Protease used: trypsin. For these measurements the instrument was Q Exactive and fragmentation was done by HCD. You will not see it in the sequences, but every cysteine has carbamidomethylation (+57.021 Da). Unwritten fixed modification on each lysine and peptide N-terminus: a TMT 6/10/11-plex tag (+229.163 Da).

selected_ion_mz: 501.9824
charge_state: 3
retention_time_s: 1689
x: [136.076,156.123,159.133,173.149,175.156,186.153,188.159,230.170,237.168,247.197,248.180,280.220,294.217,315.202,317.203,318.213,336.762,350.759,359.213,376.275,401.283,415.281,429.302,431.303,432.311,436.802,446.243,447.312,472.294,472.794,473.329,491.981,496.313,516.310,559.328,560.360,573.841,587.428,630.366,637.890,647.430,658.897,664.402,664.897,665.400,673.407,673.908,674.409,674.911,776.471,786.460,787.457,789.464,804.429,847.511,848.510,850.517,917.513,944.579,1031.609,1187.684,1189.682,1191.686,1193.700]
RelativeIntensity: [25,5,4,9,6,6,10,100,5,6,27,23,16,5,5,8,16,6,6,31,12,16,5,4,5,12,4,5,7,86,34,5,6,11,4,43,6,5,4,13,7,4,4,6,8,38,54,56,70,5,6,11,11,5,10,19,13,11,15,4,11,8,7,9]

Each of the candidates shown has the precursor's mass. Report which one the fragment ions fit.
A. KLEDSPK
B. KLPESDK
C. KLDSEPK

A; KLEDSPK. Matching the b and y ions to the spectrum gives 14 for A, 6 for B and 10 for C.

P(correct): 99%
Ions assigned:
230.170  intact tag
237.168  y2^2
294.217  b1^2
350.759  b2^2
376.275  y1
415.281  b3^2
472.794  b4^2
473.329  y2
516.310  b5^2
560.360  y3
587.428  b1
804.429  y5
917.513  y6
944.579  b4
1031.609  b5